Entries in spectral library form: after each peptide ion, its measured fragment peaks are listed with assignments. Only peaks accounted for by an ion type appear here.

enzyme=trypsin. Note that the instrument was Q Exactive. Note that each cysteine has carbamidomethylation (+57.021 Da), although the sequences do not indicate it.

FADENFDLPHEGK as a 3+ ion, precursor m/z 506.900
(110.0716 0.078) = immonium H
(120.0811 1.000) = immonium F
(129.1022 0.066) = y1-H2O
(130.0863 0.022) = y1-NH3
(147.1122 0.054) = y1
(187.0720 0.020) = internal AD
(191.1180 0.128) = a2
(204.1335 0.021) = y2
(217.0819 0.030) = internal DE-CO
(219.1135 0.053) = b2
(235.1200 0.027) = internal PH
(245.0762 0.030) = internal DE
(262.1184 0.021) = internal NF
(333.1783 0.017) = y3
(359.1212 0.022) = internal DEN
(470.2372 0.019) = y4
(567.2878 0.153) = y5
(680.3708 0.021) = y6
(795.3945 0.025) = y7
Reliability: 0.99

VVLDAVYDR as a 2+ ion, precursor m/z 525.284
(171.1130 0.043) = internal AV
(171.1494 1.000) = a2
(175.1191 0.564) = y1
(187.0720 0.122) = internal DA
(199.1441 0.502) = b2
(201.1241 0.146) = internal LD-CO
(229.1182 0.120) = internal LD
(286.1411 0.065) = internal DAV
(300.1557 0.187) = internal LDA
(436.1850 0.065) = y3-NH3
(453.2092 0.204) = y3
(552.2776 0.157) = y4
(623.3155 0.607) = y5
(738.3430 0.566) = y6
(851.4259 0.892) = y7
(950.4937 0.055) = y8
(951.5015 0.056) = y8 isotope
Reliability: 0.99